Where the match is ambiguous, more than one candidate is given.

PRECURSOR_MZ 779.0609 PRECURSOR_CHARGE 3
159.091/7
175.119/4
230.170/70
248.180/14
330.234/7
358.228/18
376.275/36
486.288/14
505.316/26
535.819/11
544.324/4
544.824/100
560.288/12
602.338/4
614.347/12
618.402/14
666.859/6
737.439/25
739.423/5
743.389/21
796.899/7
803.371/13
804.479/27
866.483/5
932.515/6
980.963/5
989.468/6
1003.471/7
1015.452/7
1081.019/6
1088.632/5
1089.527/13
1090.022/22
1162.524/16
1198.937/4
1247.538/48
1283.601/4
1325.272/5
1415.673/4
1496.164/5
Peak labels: y6²⁺ at 544.82 | tag ion at 230.17 | b8 at 1247.54 | y1 at 376.28 | y4 at 804.48 | y2 at 505.32 | b4 at 743.39 | b1 at 358.23 | b2 at 486.29 | y3 at 618.40 | b3 at 614.35 | y6-H2O²⁺ at 535.82 | b6 at 1003.47 | a1 at 330.23 | y10²⁺ at 796.90 | immonium W at 159.09 | y13²⁺ at 989.47 | y8²⁺ at 666.86 | y13-NH3²⁺ at 980.96 | y6 at 1088.63 | y7²⁺ at 602.34
Peptide: (tmt)-QQQEMEEDQRWLEK(tmt), high, 99%
Chemical formula: C94[13C]8H161N25[15N]2O33S | Precursor error: -3.0 ppm | Matched intensity: 72% | Source protein: Focal adhesion kinase 1 (PTK2, Q05397) | Residues: 815-828 | Order taken from the database: M5-E6, Q9-R10

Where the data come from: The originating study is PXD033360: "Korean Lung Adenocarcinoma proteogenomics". Origin (species): Homo sapiens. Experimental condition: material: lung tissue; clinical group: never-smoker lung adenocarcinoma without EGFR or ALK alteration; extract: tryptic peptides, high-pH reversed-phase fraction, global proteome; fraction: 17. Digestion was done with trypsin. Instrument: Q Exactive (fragmentation by HCD).